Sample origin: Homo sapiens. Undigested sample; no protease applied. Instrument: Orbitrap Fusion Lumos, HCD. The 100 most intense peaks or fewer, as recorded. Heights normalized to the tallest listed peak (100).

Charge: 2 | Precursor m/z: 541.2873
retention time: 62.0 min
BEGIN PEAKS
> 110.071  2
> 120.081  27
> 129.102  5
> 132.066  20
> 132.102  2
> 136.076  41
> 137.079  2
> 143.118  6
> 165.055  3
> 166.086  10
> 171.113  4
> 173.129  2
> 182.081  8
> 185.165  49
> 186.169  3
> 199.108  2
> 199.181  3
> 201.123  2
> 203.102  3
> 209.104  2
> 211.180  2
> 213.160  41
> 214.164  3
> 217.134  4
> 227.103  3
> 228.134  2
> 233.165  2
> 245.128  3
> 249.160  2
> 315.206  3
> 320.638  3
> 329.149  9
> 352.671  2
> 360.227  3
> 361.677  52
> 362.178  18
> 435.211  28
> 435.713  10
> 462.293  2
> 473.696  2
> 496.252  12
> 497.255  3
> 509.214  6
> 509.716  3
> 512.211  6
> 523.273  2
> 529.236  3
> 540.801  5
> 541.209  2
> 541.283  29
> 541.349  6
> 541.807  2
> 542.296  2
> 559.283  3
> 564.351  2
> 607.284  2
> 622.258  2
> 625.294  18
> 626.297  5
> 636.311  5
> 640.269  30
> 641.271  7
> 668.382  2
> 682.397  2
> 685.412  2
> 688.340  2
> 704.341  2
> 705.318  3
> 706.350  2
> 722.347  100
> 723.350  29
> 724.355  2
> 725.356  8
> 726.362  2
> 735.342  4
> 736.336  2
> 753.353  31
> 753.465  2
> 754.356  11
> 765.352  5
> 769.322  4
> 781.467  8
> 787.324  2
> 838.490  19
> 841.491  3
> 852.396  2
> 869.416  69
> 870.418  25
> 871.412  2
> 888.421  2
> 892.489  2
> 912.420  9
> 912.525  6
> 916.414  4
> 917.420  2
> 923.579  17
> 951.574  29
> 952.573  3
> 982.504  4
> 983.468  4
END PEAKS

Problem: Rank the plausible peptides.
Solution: VIFPEGTRY (prob. 99%)

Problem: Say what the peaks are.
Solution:
| m/z | ion |
|---|---|
| 182.081 | y1+ |
| 496.252 | y4+ |
| 625.294 | y5+ |
| 722.347 | y6+ |
| 361.677 | y6++ |
| 869.416 | y7+ |
| 435.211 | y7++ |
| 982.504 | y8+ |
| 213.160 | b2+ |
| 360.227 | b3+ |
| 607.284 | y5-H2O+ |
| 704.341 | y6-H2O+ |
| 705.318 | y6-NH3+ |
| 352.671 | y6-H2O++ |
| 852.396 | y7-NH3+ |
| 185.165 | a2+ |
| 541.283 | precursor++ |
| 199.108 | PE-CO internal |
| 217.134 | FP-CO internal |
| 227.103 | PE internal |
| 245.128 | FP internal |
| 120.081 | F immonium |
| 136.076 | Y immonium |
| 137.079 | Y immonium isotope |
| 186.169 | a2+ isotope |
| 214.164 | b2+ isotope |
| 362.178 | y6++ isotope |
| 435.713 | y7++ isotope |
| 497.255 | y4+ isotope |
| 626.297 | y5+ isotope |
| 723.350 | y6+ isotope |
| 724.355 | y6+ 2nd isotope |
| 870.418 | y7+ isotope |